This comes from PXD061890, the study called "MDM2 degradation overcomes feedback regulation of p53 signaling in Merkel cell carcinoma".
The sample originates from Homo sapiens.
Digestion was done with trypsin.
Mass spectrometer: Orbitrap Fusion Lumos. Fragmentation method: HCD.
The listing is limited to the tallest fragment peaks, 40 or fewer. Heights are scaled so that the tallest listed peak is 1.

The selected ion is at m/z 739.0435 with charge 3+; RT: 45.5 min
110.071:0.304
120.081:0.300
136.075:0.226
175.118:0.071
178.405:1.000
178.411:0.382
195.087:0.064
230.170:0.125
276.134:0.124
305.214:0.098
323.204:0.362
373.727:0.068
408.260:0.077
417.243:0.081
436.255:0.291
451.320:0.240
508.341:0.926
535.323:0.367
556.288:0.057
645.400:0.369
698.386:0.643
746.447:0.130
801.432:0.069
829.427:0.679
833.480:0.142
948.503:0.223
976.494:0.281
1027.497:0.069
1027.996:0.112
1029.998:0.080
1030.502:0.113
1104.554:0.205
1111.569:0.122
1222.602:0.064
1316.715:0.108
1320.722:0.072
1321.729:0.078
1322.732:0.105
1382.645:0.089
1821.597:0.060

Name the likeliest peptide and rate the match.
(+304.21)-MVYMFQYDSTHGK(+304.21), very strong

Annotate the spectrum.
110.071 H immonium, 120.081 F immonium, 136.075 Y immonium, 195.087 internal HG, 276.134 internal FQ, 305.214 tag ion, 323.204 y3^2, 373.727 y4^2, 408.260 a1, 417.243 y5^2, 436.255 b1, 451.320 y1, 508.341 y2, 535.323 b2, 556.288 y7^2, 645.400 y3, 698.386 b3, 746.447 y4, 801.432 a4, 829.427 b4, 833.480 y5, 948.503 y6, 976.494 b5, 1104.554 b6, 1111.569 y7, 1222.602 y8-NH3, 1382.645 b8

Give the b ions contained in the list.
b1, b2, b3, b4, b5, b6 and b8.

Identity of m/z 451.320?
m/z 451.320 is y1: the last residue (K), charge 1+.

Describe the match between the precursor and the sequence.
Computed m/z 739.0439, giving -0.5 ppm error.

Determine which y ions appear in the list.
y1, y2, y3, y4, y5, y6 and y7.